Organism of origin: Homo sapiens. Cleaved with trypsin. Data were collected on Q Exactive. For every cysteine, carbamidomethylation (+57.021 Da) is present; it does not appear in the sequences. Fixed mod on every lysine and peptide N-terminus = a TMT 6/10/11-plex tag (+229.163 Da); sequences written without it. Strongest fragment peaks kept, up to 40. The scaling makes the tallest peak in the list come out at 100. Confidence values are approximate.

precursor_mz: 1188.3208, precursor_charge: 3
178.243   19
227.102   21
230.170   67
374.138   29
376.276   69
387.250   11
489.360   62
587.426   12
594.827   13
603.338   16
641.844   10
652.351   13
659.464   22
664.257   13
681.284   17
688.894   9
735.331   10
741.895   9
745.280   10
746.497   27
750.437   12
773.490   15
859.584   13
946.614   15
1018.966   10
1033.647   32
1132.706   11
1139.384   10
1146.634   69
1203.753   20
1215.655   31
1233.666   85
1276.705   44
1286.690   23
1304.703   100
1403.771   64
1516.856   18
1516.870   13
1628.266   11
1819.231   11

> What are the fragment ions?
376.276 = y1 +K, 489.360 = y2 +I, 659.464 = y4 +AV, 746.497 = y5 +S, 859.584 = y6 +L, 946.614 = y7 +S, 1033.647 = y8 +S, 1132.706 = y9 +V, 1203.753 = y10 +A, 587.426 = b1 +K, 773.490 = b3 +GE, 387.250 = b3²⁺, 1146.634 = b6 +QMN, 1233.666 = b7 +S, 1304.703 = b8 +A, 1403.771 = b9 +V, 1516.856 = b10 +L, 1215.655 = b7-H2O, 1286.690 = b8-H2O, 1276.705 = a8, 227.102 = int(PE), 374.138 = int(PEM[Oxidation]), 745.280 = int(PEM[Oxidation]ENQ), 230.170 = intact tag

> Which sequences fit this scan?
  KGEQMNSAVLPEM[Oxidation]ENQVAVSSLSAVIK [0.99]

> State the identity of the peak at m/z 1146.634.
Ion: b6. m/z: 1146.634. Corresponds to the first 6 residues (KGEQMN), charge 1+.

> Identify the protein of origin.
DNA mismatch repair protein Msh2 (MSH2, P43246), residues 249 to 275.

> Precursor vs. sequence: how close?
We calculate m/z 1188.3191, so the error is +1.4 ppm.